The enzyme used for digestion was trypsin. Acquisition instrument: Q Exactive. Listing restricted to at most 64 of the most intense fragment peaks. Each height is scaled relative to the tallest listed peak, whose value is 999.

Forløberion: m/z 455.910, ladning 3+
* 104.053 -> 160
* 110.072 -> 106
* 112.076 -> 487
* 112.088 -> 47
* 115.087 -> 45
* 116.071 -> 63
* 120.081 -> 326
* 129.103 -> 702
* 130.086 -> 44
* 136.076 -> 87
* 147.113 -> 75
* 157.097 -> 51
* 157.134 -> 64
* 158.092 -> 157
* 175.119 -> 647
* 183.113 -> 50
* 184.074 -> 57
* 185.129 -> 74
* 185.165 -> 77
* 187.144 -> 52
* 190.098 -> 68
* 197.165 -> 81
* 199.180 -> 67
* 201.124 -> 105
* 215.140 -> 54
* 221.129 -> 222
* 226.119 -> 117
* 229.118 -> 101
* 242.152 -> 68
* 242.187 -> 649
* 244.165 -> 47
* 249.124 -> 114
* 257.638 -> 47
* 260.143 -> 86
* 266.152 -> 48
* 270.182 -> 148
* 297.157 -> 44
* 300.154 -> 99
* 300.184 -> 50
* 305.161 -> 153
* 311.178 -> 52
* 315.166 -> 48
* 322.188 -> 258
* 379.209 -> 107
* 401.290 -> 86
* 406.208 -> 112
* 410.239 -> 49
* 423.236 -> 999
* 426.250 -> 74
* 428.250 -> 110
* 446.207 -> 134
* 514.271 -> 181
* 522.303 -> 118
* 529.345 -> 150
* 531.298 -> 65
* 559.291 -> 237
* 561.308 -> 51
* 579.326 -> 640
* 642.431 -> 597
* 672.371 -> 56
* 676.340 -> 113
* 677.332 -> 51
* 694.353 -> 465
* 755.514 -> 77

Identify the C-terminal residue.
Arginine, i.e. R.

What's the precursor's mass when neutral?
The expression (m/z − 1.00728) × 3 evaluates to 1364.708 Da.

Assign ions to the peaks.
- y1+ +R, 175.119
- y2+ +F, 322.188
- y3+ +T, 423.236
- y4+ +V, 522.303
- y5+ +G, 579.326
- y6+ +D, 694.353
- b2+ +MK, 260.143
- b4+ +AD, 446.207
- b5+ +L, 559.291
- b6+ +L, 672.371
- y1-NH3+, 158.092
- y2-NH3+, 305.161
- y3-NH3+, 406.208
- y6-H2O+, 676.340
- y6-NH3+, 677.332
- a5+, 531.298
- int. GV-CO, 129.103
- int. GV, 157.097
- int. VT-H2O, 183.113
- int. VT, 201.124
- int. TF-CO, 221.129
- int. DL, 229.118
- int. TF, 249.124
- int. ADL, 300.154
- int. KAD, 315.166
- int. KADL, 428.250
- immonium M, 104.053
- immonium R-NH3, 112.088
- immonium F, 120.081

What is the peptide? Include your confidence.
MKADLLDGVTFR
Est. probability: 0.98
Other possibilities: none found

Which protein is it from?
Phosphoacetylglucosamine mutase (NCU07458, Q7SD48), residues 35 to 46.

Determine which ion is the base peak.
That peak, m/z 423.236, is y3+: the last 3 residues (TFR), charge 1+.

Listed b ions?
b2, b4, b5 and b6.